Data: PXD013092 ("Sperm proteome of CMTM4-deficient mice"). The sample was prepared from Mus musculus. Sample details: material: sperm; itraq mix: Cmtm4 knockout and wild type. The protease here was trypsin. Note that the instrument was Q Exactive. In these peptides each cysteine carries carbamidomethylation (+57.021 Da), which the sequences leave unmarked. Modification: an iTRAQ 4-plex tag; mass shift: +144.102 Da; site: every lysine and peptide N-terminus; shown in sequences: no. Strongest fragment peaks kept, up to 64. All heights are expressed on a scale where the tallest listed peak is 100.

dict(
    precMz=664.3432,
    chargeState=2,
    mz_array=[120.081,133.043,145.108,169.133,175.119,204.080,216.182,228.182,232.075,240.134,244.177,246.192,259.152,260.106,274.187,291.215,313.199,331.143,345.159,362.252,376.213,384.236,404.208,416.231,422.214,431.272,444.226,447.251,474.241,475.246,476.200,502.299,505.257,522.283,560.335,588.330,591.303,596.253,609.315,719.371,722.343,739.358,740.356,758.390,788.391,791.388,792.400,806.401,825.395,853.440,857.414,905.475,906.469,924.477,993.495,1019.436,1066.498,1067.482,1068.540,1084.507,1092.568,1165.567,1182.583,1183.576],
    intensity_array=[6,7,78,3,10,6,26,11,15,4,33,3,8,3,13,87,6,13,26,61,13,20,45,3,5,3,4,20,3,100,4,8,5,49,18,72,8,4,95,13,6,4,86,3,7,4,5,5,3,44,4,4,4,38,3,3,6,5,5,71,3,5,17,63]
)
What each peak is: 133.043 [immonium C(cam)] | 145.108 [cleaved tag] | 204.080 [int CA-CO] | 216.182 [a1] | 232.075 [int CA] | 244.177 [b1] | 274.187 [y1-NH3] | 291.215 [y1] | 345.159 [int CAL] | 362.252 [y2] | 376.213 [a2] | 404.208 [b2] | 447.251 [a3] | 475.246 [b3] | 476.200 [int CALM] | 505.257 [y3-NH3] | 522.283 [y3] | 560.335 [a4] | 588.330 [b4] | 591.303 [y4-H2O] | 609.315 [y4] | 719.371 [b5] | 722.343 [y5-H2O] | 740.356 [y5] | 788.391 [b6-H2O] | 806.401 [b6] | 853.440 [y6] | 906.469 [y7-H2O] | 924.477 [y7] | 1066.498 [y8-H2O] | 1067.482 [y8-NH3] | 1084.507 [y8]
First choice: VCALMSCAK, firm, 99%
Elemental formula: C49[13C]6H98N14[15N]2O15S3 | Backbone bonds with an ion: 8 of 8 | Source protein: Aldo-keto reductase family 1 member B1 (Akr1b1, P45376) | Organism: Mus musculus | Order not fixed by the main ion series: none